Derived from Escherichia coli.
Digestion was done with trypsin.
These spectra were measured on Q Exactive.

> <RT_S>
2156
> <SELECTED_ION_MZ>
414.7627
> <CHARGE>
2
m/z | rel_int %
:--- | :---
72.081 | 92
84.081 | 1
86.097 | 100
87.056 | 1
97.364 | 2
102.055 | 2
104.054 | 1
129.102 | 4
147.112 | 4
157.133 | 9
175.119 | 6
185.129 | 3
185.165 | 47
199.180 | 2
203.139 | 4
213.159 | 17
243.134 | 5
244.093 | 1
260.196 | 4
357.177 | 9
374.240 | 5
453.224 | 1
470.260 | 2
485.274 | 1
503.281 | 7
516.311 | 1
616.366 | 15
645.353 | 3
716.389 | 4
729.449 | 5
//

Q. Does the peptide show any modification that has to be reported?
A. None to report.

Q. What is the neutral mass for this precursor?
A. By the relation M = (m/z − 1.00728) × 2, M is 827.511 Da.

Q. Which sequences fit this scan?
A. {"VLIENLK": "95%"}

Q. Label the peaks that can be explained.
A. 147.112 y1; 260.196 y2; 374.240 y3; 503.281 y4; 616.366 y5; 729.449 y6; 213.159 b2; 129.102 y1-H2O; 485.274 y4-H2O; 185.165 a2; 243.134 internal IE; 244.093 internal EN; 357.177 internal IEN; 470.260 internal LIEN; 72.081 imm(V); 84.081 imm(K-NH3); 86.097 imm(L/I); 87.056 imm(N); 102.055 imm(E)

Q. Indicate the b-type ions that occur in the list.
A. b2.

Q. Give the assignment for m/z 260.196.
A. The signal at m/z 260.196 corresponds to y2, namely the last 2 residues (LK), charge 1+.